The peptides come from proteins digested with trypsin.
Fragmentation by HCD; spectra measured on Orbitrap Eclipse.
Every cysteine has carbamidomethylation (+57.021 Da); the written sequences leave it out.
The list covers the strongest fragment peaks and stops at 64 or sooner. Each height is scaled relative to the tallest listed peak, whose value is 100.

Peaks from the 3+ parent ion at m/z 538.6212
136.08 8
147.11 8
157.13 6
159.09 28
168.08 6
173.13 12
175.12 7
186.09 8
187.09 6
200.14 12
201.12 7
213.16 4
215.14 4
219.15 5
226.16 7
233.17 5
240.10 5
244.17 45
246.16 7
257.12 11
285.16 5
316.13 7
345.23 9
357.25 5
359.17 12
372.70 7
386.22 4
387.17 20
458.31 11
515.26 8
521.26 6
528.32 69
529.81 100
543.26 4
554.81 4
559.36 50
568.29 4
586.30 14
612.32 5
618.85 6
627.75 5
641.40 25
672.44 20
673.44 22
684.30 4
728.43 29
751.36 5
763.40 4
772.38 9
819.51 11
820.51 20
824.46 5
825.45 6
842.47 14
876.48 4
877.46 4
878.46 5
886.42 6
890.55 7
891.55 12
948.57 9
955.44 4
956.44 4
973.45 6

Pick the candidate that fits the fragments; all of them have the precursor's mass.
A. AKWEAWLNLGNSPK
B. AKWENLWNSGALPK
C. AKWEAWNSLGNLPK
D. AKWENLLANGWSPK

C, that is, AKWEAWNSLGNLPK. The counts of b and y ions that match are 8 for A, 6 for B, 14 for C and 5 for D.

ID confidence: confident
Ion assignments:
m/z 147.11: y1
m/z 159.09: W immonium
m/z 200.14: b2
m/z 226.16: y2-H2O
m/z 244.17: y2
m/z 285.16: internal LGN
m/z 357.25: y3
m/z 386.22: b3
m/z 387.17: internal WEA
m/z 515.26: b4
m/z 528.32: y5
m/z 568.29: b5-H2O
m/z 586.30: b5
m/z 641.40: y6
m/z 728.43: y7
m/z 772.38: b6
m/z 824.46: y8-H2O
m/z 825.45: y8-NH3
m/z 842.47: y8
m/z 886.42: b7
m/z 955.44: b8-H2O
m/z 973.45: b8
Probably co-isolated: QGAFITLVAR (2+), giving y1 175.12, b2 186.09, y2 246.16, b3 257.12, y3 345.23, y4 458.31, y5 559.36, y6 672.44, y7 819.51, y8 890.55